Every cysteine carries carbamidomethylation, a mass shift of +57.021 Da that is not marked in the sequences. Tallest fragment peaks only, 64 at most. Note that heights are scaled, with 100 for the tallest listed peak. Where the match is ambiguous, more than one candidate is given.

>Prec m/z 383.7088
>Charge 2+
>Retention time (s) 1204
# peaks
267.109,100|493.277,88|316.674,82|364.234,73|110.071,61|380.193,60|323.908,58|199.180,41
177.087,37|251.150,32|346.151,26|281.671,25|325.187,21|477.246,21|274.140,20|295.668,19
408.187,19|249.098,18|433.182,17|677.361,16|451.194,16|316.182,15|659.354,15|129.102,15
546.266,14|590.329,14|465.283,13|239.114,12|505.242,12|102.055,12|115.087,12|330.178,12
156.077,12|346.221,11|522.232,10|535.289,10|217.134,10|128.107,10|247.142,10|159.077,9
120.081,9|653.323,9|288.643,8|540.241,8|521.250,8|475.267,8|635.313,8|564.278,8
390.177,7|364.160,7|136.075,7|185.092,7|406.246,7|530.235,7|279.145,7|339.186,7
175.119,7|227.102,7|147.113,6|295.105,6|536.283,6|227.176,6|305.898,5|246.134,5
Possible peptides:
1. LIHEPSA: 0.99
Modified residues: none
Molecular formula: C34H55N9O11
Monoisotopic mass: 765.4021 Da
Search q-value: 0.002
Observed mass: 765.403 Da
Cleavage: one end was not made by the enzyme
Marked peaks: 102.055 = Imm-E; 110.071 = Imm-H; 159.077 = y2-H2O; 177.087 = y2; 199.180 = a2; 227.176 = b2; 247.142 = b4^2; 274.140 = y3; 295.668 = b5^2; 330.178 = b6-H2O^2; 339.186 = b6^2; 346.151 = internal HEP-H2O; 346.221 = b3-H2O; 364.160 = internal HEP; 364.234 = b3; 380.193 = internal IHE; 451.194 = internal HEPS; 465.283 = a4; 475.267 = b4-H2O; 477.246 = internal IHEP; 493.277 = b4; 522.232 = y5-H2O; 540.241 = y5; 590.329 = b5; 635.313 = y6-H2O; 653.323 = y6; 659.354 = b6-H2O; 677.361 = b6

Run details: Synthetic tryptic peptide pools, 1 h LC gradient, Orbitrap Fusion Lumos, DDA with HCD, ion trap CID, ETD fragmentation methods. Precursors were fragmented using HCD. No biological sample was used; the peptides were synthesised.